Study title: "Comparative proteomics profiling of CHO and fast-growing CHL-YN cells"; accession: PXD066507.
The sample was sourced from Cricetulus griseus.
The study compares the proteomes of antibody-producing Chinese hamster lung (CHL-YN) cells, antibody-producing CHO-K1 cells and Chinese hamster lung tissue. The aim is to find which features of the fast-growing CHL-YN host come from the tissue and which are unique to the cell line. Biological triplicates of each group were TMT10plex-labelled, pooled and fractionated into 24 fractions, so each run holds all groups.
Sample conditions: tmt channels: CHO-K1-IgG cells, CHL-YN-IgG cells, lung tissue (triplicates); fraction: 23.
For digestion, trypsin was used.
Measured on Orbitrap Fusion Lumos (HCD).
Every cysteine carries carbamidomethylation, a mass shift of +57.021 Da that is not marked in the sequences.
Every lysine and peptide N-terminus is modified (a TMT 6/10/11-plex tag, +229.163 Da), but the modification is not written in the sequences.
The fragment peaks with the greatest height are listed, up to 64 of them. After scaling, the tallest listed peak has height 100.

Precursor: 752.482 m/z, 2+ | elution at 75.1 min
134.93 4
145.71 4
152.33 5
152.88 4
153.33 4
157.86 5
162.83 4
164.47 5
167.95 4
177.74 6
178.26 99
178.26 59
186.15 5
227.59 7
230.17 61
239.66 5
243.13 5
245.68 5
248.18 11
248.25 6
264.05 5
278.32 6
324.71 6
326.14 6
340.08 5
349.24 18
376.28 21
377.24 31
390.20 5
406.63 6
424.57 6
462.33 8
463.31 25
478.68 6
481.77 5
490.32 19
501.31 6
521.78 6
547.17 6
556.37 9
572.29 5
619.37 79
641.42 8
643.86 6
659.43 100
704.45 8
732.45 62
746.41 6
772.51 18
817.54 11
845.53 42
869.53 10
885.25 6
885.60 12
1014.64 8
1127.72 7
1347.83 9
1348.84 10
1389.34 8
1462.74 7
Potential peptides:
  FLELLPVSK, near certain
PTMs: only the fixed ones
Bond coverage: 7 of 8
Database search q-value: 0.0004
Fragment annotation:
cleaved tag: 230.17
internal-LE: 243.13
a1: 349.24
y1: 376.28
b1: 377.24
a2: 462.33
y2: 463.31
b2: 490.32
b3: 619.37
y4-H2O: 641.42
y4: 659.43
a4: 704.45
b4: 732.45
y5: 772.51
a5: 817.54
b5: 845.53
y6: 885.60
y7: 1014.64
y8: 1127.72